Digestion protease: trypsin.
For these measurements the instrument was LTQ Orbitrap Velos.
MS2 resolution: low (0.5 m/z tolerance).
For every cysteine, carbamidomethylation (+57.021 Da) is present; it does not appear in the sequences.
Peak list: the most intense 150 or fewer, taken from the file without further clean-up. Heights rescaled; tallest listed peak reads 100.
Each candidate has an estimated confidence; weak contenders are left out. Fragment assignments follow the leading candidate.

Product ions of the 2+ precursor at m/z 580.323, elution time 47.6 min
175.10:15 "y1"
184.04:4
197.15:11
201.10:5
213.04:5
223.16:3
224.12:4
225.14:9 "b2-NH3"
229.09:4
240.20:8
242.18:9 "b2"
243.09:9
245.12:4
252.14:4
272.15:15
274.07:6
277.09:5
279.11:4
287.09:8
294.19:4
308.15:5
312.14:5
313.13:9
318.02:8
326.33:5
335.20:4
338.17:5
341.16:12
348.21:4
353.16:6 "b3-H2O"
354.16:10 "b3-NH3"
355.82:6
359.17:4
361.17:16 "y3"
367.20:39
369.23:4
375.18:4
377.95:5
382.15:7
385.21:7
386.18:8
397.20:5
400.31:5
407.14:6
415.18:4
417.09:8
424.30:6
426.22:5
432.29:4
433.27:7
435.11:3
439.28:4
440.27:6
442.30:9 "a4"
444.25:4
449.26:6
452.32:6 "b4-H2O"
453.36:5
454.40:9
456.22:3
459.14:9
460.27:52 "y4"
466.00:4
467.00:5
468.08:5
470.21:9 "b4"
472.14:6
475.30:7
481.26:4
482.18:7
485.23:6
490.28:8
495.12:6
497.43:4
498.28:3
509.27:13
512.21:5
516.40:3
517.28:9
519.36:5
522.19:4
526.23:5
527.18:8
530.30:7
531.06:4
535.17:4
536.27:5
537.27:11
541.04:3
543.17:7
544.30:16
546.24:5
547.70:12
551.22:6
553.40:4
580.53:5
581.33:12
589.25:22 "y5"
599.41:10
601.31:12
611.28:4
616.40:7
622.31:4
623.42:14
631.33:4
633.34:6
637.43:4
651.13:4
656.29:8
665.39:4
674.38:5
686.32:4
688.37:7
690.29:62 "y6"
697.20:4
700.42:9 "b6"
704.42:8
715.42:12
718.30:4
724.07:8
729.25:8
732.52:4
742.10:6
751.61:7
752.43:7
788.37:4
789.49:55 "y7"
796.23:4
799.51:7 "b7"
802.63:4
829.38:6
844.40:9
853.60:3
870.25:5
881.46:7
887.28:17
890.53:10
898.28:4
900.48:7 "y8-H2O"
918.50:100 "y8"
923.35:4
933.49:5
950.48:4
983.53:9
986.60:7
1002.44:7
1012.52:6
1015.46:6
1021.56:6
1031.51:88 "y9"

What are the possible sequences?
KIEVTEVGER (confidence 0.99)

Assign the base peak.
The ion at m/z 918.50 is y8, corresponding to the last 8 residues (EVTEVGER), charge 1+.

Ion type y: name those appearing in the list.
y1, y3, y4, y5, y6, y7, y8 and y9.